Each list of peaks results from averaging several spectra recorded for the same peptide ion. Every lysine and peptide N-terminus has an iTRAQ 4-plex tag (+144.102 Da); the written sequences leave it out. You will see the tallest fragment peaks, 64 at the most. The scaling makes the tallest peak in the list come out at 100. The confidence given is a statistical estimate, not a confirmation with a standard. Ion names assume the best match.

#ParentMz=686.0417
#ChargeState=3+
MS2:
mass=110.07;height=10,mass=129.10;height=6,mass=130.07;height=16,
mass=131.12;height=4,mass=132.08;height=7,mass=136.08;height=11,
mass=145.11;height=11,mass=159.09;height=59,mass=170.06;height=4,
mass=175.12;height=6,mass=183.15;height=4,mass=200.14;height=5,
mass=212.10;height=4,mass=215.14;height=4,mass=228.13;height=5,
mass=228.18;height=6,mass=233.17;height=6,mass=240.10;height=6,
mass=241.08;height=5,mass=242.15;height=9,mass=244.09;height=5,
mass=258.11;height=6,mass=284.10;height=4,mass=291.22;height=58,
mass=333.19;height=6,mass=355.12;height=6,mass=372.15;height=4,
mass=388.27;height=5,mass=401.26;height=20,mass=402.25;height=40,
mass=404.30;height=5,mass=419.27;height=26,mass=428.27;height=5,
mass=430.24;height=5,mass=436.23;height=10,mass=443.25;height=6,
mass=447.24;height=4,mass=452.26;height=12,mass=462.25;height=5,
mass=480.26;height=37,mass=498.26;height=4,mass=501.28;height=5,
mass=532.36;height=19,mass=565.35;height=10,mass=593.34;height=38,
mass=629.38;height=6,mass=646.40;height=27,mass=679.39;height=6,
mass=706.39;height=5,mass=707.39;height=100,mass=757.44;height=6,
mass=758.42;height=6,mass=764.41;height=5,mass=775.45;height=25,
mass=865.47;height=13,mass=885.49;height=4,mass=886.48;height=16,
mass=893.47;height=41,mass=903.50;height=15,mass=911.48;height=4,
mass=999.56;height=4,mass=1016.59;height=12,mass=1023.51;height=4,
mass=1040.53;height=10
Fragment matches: cleaved tag (145.11), W immonium (159.09), int IN-CO (200.14), int IN (228.13), int QE-H2O (240.10), int LQ (242.15), int EN (244.09), int QE (258.11), y1 (291.22), b2 (333.19), int QEN (372.15), y2-H2O (401.26), y2-NH3 (402.25), y2 (419.27), y6-H2O^2 (443.25), int WFL (447.24), b3-H2O (462.25), b3 (480.26), y3 (532.36), a4 (565.35), b4 (593.34), y4-NH3 (629.38), y4 (646.40), a5 (679.39), b5 (707.39), y5-H2O (757.44), y5-NH3 (758.42), y5 (775.45), a6 (865.47), y6-H2O (885.49), y6-NH3 (886.48), b6 (893.47), y6 (903.50), y7-NH3 (999.56), y7 (1016.59), b7-NH3 (1023.51), b7 (1040.53)
Suggested sequence: STFINWFLQENIQK
How sure: 99%
Next best: -
PTMs: only the fixed ones; Order not fixed by the main ion series: S1-T2

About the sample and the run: The biological material was derived from Plasmodium falciparum. Fragment ions were generated by HCD.